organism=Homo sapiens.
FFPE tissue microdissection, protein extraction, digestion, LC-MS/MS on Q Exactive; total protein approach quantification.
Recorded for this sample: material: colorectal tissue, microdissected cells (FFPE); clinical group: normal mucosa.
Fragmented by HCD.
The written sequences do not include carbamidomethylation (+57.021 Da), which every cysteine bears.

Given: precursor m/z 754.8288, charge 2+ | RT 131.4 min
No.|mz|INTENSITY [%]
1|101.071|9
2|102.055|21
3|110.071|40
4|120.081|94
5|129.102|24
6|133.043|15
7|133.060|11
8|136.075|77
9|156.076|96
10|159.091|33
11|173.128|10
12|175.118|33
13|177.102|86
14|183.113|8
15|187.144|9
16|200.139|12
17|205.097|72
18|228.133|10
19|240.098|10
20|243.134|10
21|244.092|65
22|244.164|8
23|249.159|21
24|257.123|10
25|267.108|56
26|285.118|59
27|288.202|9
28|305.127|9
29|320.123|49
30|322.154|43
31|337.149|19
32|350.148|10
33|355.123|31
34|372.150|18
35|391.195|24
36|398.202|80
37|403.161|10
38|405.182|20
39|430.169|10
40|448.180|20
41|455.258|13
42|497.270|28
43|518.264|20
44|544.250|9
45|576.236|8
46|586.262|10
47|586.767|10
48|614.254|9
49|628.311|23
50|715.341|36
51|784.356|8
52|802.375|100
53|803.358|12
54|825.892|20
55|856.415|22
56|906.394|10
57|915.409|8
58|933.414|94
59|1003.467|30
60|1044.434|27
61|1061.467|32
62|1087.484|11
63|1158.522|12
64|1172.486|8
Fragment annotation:
imm(Q): 101.071
imm(E): 102.055
imm(H): 110.071
imm(F): 120.081
y1: 156.076
a2: 177.102
b2: 205.097
internal IE: 243.134
internal DQ: 244.092
internal QQ: 257.123
y2-H2O: 267.108
y2: 285.118
b3: 320.123
internal DQQ: 372.150
y3: 398.202
internal SSMV: 405.182
b4-H2O: 430.169
b4: 448.180
y4: 497.270
b5: 576.236
y10-H2O^2: 586.262
y10-H2O^2 isotope: 586.767
y5: 628.311
y6: 715.341
y7-H2O: 784.356
y7: 802.375
y8-H2O: 915.409
y8: 933.414
y9: 1061.467
Candidates:
1. GFDQQMSSMVIEH, 99%
Elemental formula: C63H97N17O22S2; Intensity explained: 65%; Bond coverage: 11 of 12; Protein's organism: Homo sapiens; Measured neutral mass: 1507.643 Da